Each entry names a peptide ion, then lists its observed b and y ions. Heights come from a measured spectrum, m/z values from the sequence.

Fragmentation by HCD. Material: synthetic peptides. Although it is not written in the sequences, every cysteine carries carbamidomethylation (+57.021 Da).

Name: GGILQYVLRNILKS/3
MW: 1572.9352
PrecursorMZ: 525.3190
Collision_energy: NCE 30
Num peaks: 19
106.050 5 y1
228.134 35 b3
234.145 19 y2
341.218 8 b4
347.229 6 y3
365.732 5 y6^2+
469.277 4 b5
471.808 5 y8^2+
500.801 6 b9^2+
553.340 30 y9^2+
574.356 4 y5
617.369 76 y10^2+
673.911 100 y11^2+
730.453 10 y12^2+
730.457 10 y6
843.541 5 y7
942.609 6 y8
1000.594 18 b9
1105.673 6 y9

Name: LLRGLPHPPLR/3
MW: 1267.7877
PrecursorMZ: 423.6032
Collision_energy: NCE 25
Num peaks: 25
175.119 4 y1
193.132 1 y3^2+
227.175 1 b2
241.658 77 y4^2+
277.195 3 b5^2+
288.203 1 y2
310.187 1 y5^2+
325.721 23 b6^2+
358.714 2 y6^2+
383.277 1 b3
385.256 25 y3
394.250 40 b7^2+
440.298 2 b4
442.777 2 b8^2+
443.767 1 y8^2+
482.309 100 y4
491.303 1 b9^2+
521.817 1 y9^2+
547.845 2 b10^2+
553.382 21 b5
578.359 1 y10^2+
619.367 3 y5
650.435 7 b6
716.420 1 y6
787.494 34 b7

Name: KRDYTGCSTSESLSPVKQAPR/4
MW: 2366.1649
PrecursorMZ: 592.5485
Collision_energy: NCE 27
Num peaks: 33
175.119 10 y1
272.172 5 y2
300.185 5 y5^2+
332.674 4 b5^2+
343.209 8 y3
361.185 10 b6^2+
398.245 36 y7^2+
400.230 5 b3
441.200 36 b7^2+
441.761 20 y8^2+
471.267 23 y4
484.716 16 b8^2+
498.303 7 y9^2+
535.240 19 b9^2+
541.819 37 y10^2+
549.610 10 y15^3+
557.254 7 b15^3+
578.756 13 b10^2+
599.362 17 y5
606.341 48 y11^2+
643.278 13 b11^2+
649.857 100 y12^2+
664.341 8 b5
686.794 14 b12^2+
700.381 61 y13^2+
721.363 11 b6
743.336 10 b13^2+
743.897 75 y14^2+
786.852 16 b14^2+
795.484 30 y7
823.912 20 y15^2+
852.423 13 y16^2+
882.516 13 y8